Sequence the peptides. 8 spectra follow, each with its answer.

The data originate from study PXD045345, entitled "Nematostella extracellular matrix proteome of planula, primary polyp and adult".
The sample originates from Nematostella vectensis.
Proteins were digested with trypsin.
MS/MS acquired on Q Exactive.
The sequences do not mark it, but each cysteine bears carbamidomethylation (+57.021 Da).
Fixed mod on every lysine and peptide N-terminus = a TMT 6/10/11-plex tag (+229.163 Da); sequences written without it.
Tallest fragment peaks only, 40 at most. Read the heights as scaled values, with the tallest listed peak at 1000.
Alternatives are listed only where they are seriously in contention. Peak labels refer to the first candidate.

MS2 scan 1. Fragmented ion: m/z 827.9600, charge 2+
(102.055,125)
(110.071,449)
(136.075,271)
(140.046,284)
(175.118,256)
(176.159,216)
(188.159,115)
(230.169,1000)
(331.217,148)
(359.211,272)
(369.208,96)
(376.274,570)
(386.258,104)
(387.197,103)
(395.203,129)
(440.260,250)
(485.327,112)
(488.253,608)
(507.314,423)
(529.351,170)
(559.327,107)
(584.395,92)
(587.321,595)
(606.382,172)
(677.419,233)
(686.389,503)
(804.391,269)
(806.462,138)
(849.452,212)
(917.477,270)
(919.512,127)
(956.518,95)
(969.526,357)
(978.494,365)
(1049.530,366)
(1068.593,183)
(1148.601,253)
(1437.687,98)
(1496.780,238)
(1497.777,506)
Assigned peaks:
* 102.055 = imm(E)
* 136.075 = imm(Y)
* 230.169 = tag ion
* 331.217 = a1+
* 359.211 = b1+
* 376.274 = y1+
* 488.253 = b2+
* 507.314 = y2+
* 559.327 = a3+
* 587.321 = b3+
* 606.382 = y3+
* 677.419 = y4+
* 686.389 = b4+
* 806.462 = y5+
* 849.452 = b5+
* 969.526 = y6+
* 978.494 = b6+
* 1049.530 = b7+
* 1068.593 = y7+
* 1148.601 = b8+
Proposed sequence: EEVVYEAVMK
Estimated confidence: almost certain, 99%
Close rivals: none found
Modified residues: only the fixed ones; Calculated mass: 1653.9053 Da; Bond coverage: 9 of 9; Source protein: BACK domain-containing protein (NEMVEDRAFT_v1g246842, A7SQW9); Species: Nematostella vectensis; Order not shown by the fragments: none

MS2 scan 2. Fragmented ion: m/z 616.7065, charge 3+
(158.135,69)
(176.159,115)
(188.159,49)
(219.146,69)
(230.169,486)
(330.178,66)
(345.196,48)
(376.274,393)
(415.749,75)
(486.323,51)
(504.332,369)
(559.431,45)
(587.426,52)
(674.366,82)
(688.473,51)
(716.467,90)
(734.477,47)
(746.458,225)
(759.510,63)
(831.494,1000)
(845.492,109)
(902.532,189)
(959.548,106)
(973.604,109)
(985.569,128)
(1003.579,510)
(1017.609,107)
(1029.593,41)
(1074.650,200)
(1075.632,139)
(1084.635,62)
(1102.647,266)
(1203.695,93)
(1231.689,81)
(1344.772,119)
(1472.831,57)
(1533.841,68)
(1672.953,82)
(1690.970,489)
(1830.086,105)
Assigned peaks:
* 230.169 = tag ion
* 376.274 = y1+
* 486.323 = y2-H2O+
* 504.332 = y2+
* 559.431 = a1+
* 587.426 = b1+
* 688.473 = a2+
* 716.467 = b2+
* 746.458 = y4+
* 831.494 = b3+
* 902.532 = b4+
* 985.569 = b5-H2O+
* 1003.579 = b5+
* 1017.609 = y7+
* 1074.650 = a6+
* 1084.635 = b6-H2O+
* 1102.647 = b6+
* 1203.695 = a7+
* 1231.689 = b7+
* 1344.772 = b8+
* 1472.831 = b9+
Proposed sequence: KEDATVEIQK
Estimated confidence: almost certain, 99%
Close rivals: none found
Modified residues: only the fixed ones; Calculated mass: 1847.0973 Da; Bond coverage: 9 of 9; Source protein: Matrin-type domain-containing protein (NEMVEDRAFT_v1g238693, A7RJ77); Species: Nematostella vectensis; Order not shown by the fragments: none

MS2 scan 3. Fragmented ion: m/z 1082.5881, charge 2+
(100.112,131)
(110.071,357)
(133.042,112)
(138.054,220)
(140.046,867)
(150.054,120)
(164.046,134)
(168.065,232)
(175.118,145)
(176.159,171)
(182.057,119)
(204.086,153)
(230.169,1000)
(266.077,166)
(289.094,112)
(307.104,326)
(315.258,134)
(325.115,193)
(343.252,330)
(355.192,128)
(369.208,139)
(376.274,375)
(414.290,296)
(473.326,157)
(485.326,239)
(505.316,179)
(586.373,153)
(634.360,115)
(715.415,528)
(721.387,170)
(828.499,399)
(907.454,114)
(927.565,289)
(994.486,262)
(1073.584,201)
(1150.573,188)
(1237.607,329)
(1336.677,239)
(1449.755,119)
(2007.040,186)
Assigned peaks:
* 230.169 = tag ion
* 315.258 = a1+
* 343.252 = b1+
* 376.274 = y1+
* 414.290 = b2+
* 485.326 = b3+
* 505.316 = y2+
* 586.373 = b4+
* 634.360 = y3+
* 715.415 = b5+
* 721.387 = y4+
* 828.499 = b6+
* 907.454 = y6+
* 927.565 = b7+
* 994.486 = y7+
* 1073.584 = p-H2O++
* 1150.573 = y9+
* 1237.607 = y10+
* 1336.677 = y11+
* 1449.755 = y12+
Proposed sequence: LAATEIVSGVSGESEEK
Estimated confidence: almost certain, 99%
Close rivals: none found
Modified residues: only the fixed ones; Calculated mass: 2163.1676 Da; Bond coverage: 14 of 16; Order not shown by the fragments: G9-V10, G12-E13

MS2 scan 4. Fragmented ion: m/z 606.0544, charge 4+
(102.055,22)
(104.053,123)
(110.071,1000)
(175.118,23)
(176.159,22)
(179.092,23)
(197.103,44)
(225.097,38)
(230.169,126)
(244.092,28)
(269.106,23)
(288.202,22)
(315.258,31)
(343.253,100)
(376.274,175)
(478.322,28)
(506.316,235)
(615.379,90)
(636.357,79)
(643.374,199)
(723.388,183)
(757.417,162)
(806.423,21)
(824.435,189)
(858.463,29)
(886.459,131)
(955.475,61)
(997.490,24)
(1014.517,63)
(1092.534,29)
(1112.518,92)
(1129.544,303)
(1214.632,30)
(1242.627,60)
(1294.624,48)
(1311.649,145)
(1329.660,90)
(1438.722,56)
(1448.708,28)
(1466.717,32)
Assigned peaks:
* 102.055 = imm(E)
* 104.053 = imm(M)
* 110.071 = imm(H)
* 197.103 = int SH-CO
* 225.097 = int SH
* 230.169 = tag ion
* 244.092 = int NE
* 269.106 = int HM
* 315.258 = a1+
* 343.253 = b1+
* 376.274 = y1+
* 478.322 = a2+
* 506.316 = b2+
* 615.379 = a3+
* 636.357 = y3+
* 643.374 = b3+
* 723.388 = y4+
* 757.417 = b4+
* 806.423 = y5-H2O+
* 824.435 = y5+
* 858.463 = a5+
* 886.459 = b5+
* 955.475 = y6+
* 997.490 = b6-NH3+
* 1014.517 = b6+
* 1092.534 = y7+
* 1112.518 = b7-NH3+
* 1129.544 = b7+
* 1214.632 = a8+
* 1242.627 = b8+
* 1311.649 = b9-H2O+
* 1329.660 = b9+
* 1438.722 = a10+
* 1448.708 = b10-H2O+
* 1466.717 = b10+
Proposed sequence: LYHNEQDISHMTSEMK
Estimated confidence: almost certain, 99%
Close rivals: none found
Modified residues: only the fixed ones; Calculated mass: 2420.1870 Da; Bond coverage: 14 of 15; Source protein: Structural maintenance of chromosomes protein (NEMVEDRAFT_v1g237840, A7RFF3); Species: Nematostella vectensis; Order not shown by the fragments: E14-M15

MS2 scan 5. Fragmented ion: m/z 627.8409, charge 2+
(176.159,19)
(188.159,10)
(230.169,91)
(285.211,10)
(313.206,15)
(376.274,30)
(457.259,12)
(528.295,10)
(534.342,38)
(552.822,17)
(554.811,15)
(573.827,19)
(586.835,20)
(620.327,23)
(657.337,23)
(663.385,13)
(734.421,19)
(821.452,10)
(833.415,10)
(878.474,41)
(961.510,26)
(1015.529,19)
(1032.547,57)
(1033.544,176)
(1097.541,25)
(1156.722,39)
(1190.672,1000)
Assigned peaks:
* 230.169 = tag ion
* 376.274 = y1+
* 457.259 = b3-CH4SO+
* 528.295 = b4-CH4SO+
* 534.342 = y3+
* 657.337 = b5-CH4SO+
* 663.385 = y4+
* 734.421 = y5+
* 821.452 = y6+
* 878.474 = y7+
Proposed sequence: M(+15.99)GSAEGTK
Estimated confidence: highly likely, 90%
Close rivals: none found
Modified residues: oxidation on M1; Calculated mass: 1253.6691 Da; Bond coverage: 6 of 7; Source protein: Uncharacterized protein (NEMVEDRAFT_v1g160716, A7RMW0); Species: Nematostella vectensis; Order not shown by the fragments: G6-T7

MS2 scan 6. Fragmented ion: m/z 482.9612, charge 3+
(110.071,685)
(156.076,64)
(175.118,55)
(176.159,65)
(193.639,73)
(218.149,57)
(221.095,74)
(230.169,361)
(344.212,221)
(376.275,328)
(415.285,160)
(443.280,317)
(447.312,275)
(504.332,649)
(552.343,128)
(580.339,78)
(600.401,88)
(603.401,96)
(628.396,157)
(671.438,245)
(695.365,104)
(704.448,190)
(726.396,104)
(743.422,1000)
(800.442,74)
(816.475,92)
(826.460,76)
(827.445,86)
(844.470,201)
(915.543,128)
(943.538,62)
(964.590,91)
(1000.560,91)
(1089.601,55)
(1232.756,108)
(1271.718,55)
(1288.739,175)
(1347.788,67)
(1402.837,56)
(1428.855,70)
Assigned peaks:
* 193.639 = b1++
* 230.169 = tag ion
* 344.212 = y5-NH3++
* 376.275 = y1+
* 447.312 = y2+
* 504.332 = y3+
* 600.401 = a3+
* 603.401 = y4+
* 628.396 = b3+
* 704.448 = y5+
* 726.396 = b4-NH3+
* 743.422 = b4+
* 816.475 = a5+
* 826.460 = b5-H2O+
* 827.445 = b5-NH3+
* 844.470 = b5+
* 915.543 = a6+
* 943.538 = b6+
* 1000.560 = b7+
Proposed sequence: RIEDTVGAK
Estimated confidence: almost certain, 99%
Close rivals: none found
Modified residues: only the fixed ones; Calculated mass: 1445.8608 Da; Bond coverage: 7 of 8; Source protein: Tektin (NEMVEDRAFT_v1g229523, A7S6M2); Species: Nematostella vectensis; Order not shown by the fragments: I2-E3

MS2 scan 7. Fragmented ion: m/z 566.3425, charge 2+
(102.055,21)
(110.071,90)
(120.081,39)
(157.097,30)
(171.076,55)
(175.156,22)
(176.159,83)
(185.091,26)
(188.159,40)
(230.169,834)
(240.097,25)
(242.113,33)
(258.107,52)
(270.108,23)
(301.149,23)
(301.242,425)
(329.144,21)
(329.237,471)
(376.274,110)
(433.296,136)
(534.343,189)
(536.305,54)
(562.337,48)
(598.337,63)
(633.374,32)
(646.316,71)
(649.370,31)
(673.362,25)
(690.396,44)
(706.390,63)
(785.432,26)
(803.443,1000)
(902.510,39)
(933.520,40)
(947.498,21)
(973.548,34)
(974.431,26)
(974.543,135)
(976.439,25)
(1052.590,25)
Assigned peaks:
* 230.169 = tag ion
* 270.108 = int PGD
* 301.242 = a1+
* 329.237 = b1+
* 376.274 = y1+
* 433.296 = y2+
* 534.343 = y3+
* 598.337 = b4+
* 649.370 = y4+
* 706.390 = y5+
* 785.432 = y6-H2O+
* 803.443 = y6+
Proposed sequence: VPGDTGK
Estimated confidence: almost certain, 99%
Close rivals: none found
Modified residues: only the fixed ones; Calculated mass: 1130.6701 Da; Bond coverage: 6 of 6; Source protein: Nicastrin (NEMVEDRAFT_v1g244413, A7SD25); Species: Nematostella vectensis; Order not shown by the fragments: none

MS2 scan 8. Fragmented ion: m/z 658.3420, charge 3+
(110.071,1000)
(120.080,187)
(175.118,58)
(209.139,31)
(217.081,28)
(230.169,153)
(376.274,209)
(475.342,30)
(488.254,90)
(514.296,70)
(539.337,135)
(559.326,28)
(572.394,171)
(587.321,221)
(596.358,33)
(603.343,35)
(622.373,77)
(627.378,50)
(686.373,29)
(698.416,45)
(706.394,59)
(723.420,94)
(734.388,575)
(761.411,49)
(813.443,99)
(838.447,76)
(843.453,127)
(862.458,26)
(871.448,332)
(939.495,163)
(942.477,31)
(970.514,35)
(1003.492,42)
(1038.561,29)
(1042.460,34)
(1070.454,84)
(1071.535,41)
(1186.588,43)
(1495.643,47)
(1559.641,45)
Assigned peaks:
* 110.071 = imm(H)
* 120.080 = imm(F)
* 217.081 = int TD
* 230.169 = tag ion
* 376.274 = y1+
* 488.254 = b2+
* 539.337 = y2+
* 559.326 = a3+
* 587.321 = b3+
* 622.373 = y3-CH4SO+
* 686.373 = y3+
* 706.394 = a4+
* 723.420 = y4-CH4SO+
* 734.388 = b4+
* 838.447 = y5-CH4SO+
* 843.453 = a5+
* 871.448 = b5+
* 939.495 = y6-CH4SO+
* 970.514 = b6+
* 1003.492 = y6+
* 1038.561 = y7-CH4SO+
* 1186.588 = b8+
Proposed sequence: EEVFHVTDTM(+15.99)YK
Estimated confidence: almost certain, 99%
Close rivals: none found
Modified residues: oxidation on M10; Calculated mass: 1972.0018 Da; Bond coverage: 9 of 11; Source protein: Tight junction protein ZO-1 (NEMVEDRAFT_v1g242549, A7S398); Species: Nematostella vectensis; Order not shown by the fragments: E1-E2, T7-D8